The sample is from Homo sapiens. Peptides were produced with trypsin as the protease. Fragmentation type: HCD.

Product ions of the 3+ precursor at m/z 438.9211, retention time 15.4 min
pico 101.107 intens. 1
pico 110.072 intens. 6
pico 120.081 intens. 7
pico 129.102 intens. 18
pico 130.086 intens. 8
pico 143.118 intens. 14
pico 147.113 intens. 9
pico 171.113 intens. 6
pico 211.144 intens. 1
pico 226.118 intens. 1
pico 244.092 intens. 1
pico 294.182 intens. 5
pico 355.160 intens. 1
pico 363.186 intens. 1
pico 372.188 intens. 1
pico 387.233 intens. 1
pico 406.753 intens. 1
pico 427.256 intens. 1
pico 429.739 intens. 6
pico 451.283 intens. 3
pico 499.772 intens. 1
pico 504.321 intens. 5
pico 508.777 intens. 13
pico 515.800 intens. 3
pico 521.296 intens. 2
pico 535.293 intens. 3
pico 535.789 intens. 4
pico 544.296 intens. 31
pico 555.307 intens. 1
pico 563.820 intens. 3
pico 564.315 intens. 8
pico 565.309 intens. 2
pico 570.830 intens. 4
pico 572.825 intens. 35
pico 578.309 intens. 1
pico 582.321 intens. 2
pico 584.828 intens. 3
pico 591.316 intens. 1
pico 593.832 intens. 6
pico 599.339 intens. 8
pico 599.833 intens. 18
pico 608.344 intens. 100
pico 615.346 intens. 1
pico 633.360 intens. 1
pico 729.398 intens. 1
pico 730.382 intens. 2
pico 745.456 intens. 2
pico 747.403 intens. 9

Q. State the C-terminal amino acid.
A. That is lysine (K).

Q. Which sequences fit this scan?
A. VANERLLRSEK (confident)

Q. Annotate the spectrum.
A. 101.107 [immonium K] | 129.102 [y1-H2O] | 130.086 [y1-NH3] | 143.118 [a2] | 147.113 [y1] | 171.113 [b2] | 244.092 [int NE] | 363.186 [y3] | 451.283 [y7^2] | 515.800 [y8^2] | 563.820 [y9-H2O^2] | 564.315 [y9-NH3^2] | 572.825 [y9^2] | 584.828 [b10^2] | 599.339 [y10-H2O^2] | 599.833 [y10-NH3^2] | 608.344 [y10^2] | 615.346 [y5-NH3] | 745.456 [y6]

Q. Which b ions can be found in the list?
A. b2 and b10.

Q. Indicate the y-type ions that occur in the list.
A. y1, y3, y6, y7, y8, y9 and y10.